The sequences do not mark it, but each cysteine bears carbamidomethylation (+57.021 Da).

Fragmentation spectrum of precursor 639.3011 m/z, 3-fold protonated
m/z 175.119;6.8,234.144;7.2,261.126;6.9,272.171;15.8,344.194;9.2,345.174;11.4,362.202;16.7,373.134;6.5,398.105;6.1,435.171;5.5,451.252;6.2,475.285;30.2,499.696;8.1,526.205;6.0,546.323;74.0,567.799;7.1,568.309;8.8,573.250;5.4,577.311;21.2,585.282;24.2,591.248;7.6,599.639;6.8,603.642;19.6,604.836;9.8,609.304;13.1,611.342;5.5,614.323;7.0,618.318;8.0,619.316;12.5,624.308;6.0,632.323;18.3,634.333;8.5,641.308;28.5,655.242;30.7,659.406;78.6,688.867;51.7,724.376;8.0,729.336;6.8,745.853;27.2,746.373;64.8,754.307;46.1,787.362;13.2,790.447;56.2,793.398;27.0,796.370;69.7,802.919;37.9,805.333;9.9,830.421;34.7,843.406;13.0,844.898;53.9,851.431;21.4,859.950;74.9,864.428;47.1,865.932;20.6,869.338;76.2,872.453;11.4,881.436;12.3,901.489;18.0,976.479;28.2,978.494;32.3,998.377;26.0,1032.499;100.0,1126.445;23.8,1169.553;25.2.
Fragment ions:
* 234.14 = y2
* 362.20 = y3
* 475.29 = y4
* 546.32 = y5
* 659.41 = y6
* 790.45 = y7
* 398.11 = b3
* 655.24 = b5
* 754.31 = b6
* 869.34 = b7
* 435.17 = b7++
* 998.38 = b8
* 499.70 = b8++
* 1126.45 = b9
* 344.19 = y3-H2O
* 345.17 = y3-NH3
* 805.33 = b7-CH4SO
* 373.13 = int. DEQ
Potential peptides:
#1 M(+31.99)SM(+15.99)KEVDEQMLAIQSK - 85%
PTMs: dioxidation on M1 and oxidation on M3
Theoretical neutral mass: 1914.8737 Da
Precursor error: +4.1 ppm
Source protein: Tubulin beta-3 chain (TUBB3, Q2T9S0)
Position in protein: 321-336
Species: Bos taurus
Measured neutral mass: 1914.881 Da

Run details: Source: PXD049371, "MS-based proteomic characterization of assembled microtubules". The sample material stems from Bos taurus. Conditions of this sample: material: purified brain tubulin; treatment: none (purified tubulin). The protease used was trypsin. Instrument of acquisition: Q Exactive HF.